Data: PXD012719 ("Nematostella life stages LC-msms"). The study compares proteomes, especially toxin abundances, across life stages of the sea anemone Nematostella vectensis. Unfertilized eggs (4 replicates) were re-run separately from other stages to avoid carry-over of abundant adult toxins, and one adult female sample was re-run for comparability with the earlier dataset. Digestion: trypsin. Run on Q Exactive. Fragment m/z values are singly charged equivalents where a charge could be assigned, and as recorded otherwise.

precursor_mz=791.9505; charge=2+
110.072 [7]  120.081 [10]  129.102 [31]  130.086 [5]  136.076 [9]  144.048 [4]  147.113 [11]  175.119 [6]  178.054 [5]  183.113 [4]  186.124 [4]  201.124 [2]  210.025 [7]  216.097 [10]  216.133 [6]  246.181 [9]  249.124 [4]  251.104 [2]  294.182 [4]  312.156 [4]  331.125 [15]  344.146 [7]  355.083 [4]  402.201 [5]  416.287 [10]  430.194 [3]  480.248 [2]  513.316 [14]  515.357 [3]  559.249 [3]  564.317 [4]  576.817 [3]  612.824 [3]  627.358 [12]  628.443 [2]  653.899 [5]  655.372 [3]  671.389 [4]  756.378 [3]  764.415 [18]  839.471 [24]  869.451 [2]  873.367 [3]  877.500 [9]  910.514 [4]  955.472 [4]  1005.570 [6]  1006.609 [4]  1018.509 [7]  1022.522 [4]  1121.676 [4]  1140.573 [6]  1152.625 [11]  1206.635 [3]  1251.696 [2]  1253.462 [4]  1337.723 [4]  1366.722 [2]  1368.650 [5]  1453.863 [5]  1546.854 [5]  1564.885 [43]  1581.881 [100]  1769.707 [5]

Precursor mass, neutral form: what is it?
In daltons, 1581.886, from (m/z − 1.00728) × 2.

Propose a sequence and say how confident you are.
EFGKDHQIIVGLVK - near certain, 99%

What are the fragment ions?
[(147.113, "y1"), (246.181, "y2"), (416.287, "y4"), (515.357, "y5"), (628.443, "y6"), (1121.676, "y10"), (653.899, "y12++"), (1453.863, "y13"), (955.472, "b8"), (612.824, "b11++"), (1337.723, "b12"), (129.102, "y1-H2O"), (130.086, "y1-NH3"), (559.249, "b5-H2O"), (1206.635, "b11-H2O"), (249.124, "a2"), (110.072, "Imm-H"), (120.081, "Imm-F")]

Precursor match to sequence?
Calc. m/z 791.9512, error -0.9 ppm.

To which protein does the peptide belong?
phenylalanine--tRNA ligase (NEMVEDRAFT_v1g172762, A7SP79), residues 28 to 41.

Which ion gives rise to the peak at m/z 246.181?
What appears at m/z 246.181 is y2, namely the last 2 residues (VK), charge 1+.

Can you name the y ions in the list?
y1, y2, y4, y5, y6, y10, y12 and y13.